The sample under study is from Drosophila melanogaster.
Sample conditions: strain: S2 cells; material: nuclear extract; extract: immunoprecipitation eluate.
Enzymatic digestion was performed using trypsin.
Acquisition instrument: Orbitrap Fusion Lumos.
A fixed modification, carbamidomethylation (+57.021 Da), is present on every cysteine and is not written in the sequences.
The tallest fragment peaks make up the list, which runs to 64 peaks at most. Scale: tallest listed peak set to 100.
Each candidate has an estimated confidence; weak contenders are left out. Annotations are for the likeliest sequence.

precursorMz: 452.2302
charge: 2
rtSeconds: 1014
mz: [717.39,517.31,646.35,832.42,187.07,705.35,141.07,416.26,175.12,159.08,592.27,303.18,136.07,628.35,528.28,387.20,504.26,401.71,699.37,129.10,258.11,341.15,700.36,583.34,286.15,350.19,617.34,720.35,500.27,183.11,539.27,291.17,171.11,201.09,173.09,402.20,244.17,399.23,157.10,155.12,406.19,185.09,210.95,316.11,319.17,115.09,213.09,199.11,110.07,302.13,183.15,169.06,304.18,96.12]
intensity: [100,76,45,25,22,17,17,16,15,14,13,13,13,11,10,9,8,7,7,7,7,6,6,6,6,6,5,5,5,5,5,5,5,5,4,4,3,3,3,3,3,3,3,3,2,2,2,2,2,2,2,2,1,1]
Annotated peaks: 159.08 [a2], 169.06 [b2-H2O], 173.09 [internal AE-CO], 175.12 [y1], 187.07 [b2], 201.09 [internal AE], 258.11 [b3], 286.15 [y2-NH3], 303.18 [y2], 316.11 [internal DAE], 350.19 [y6-H2O(2+)], 399.23 [y3-NH3], 416.26 [y3], 517.31 [y4], 628.35 [y5-H2O], 646.35 [y5], 699.37 [y6-H2O], 700.36 [y6-NH3], 717.39 [y6], 832.42 [y7]
Candidates:
#1 ADAETLQR	0.99
Calculated monoisotopic mass: 902.4458 Da; Precursor error: +0.1 ppm; Bonds covered: 7 of 7; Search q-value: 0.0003; Observed mass: 902.446 Da; Order not fixed by the main ion series: none